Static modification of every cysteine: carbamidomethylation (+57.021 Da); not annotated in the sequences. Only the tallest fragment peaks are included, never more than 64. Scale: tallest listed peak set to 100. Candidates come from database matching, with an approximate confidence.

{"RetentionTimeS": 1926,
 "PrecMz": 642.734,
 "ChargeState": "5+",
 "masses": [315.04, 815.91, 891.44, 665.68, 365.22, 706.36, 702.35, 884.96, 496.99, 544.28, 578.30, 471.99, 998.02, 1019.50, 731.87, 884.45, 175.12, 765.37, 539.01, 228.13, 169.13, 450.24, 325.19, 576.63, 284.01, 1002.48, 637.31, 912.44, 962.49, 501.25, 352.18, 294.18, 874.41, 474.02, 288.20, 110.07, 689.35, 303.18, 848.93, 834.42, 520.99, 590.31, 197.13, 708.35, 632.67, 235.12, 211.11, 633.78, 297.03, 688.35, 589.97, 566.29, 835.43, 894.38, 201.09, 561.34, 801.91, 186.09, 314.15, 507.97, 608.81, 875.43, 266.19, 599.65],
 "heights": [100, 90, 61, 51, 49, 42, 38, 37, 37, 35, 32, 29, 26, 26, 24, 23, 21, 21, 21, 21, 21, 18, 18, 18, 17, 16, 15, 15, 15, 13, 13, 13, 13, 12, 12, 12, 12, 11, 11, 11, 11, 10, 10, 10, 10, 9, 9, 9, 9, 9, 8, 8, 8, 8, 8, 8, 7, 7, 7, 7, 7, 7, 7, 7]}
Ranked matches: {"VQPHGGQVVQSHAHPAPPVAPVQGQQQFQR": "99%"}
PTMs: none; Intensity explained: 56%; Protein match: Paired amphipathic helix protein Sin3a (SIN3A, Q96ST3); Residues: 91-120; Observed mass: 3208.634 Da; Residues whose order the peaks leave open: V1-Q2, H4-H14, P15-A16, P18-V19, P21-V22
Peak assignments: immonium H at 110.07; internal-PV-CO at 169.13; y1 at 175.12; internal-GQ at 186.09; internal-PV at 197.13; b2-NH3 at 211.11; b2 at 228.13; internal-PH at 235.12; internal-PPV at 294.18; y2 at 303.18; internal-QGQ at 314.15; b3 at 325.19; internal-APPV at 365.22; y3 at 450.24; b5-H2O at 501.25; b16 3+ at 544.28; internal-PPVAPV at 561.34; b17 3+ at 576.63; y4 at 578.30; b20 3+ at 665.68; y5 at 706.36; b14 2+ at 731.87; b16 2+ at 815.91; y6 at 834.42; b25 3+ at 835.43; y7-NH3 at 874.41; y7 at 891.44; b19 2+ at 962.49; b20 2+ at 998.02; y8-NH3 at 1002.48; y8 at 1019.50

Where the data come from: The sample under study is from Homo sapiens. Method used for fragmentation: HCD.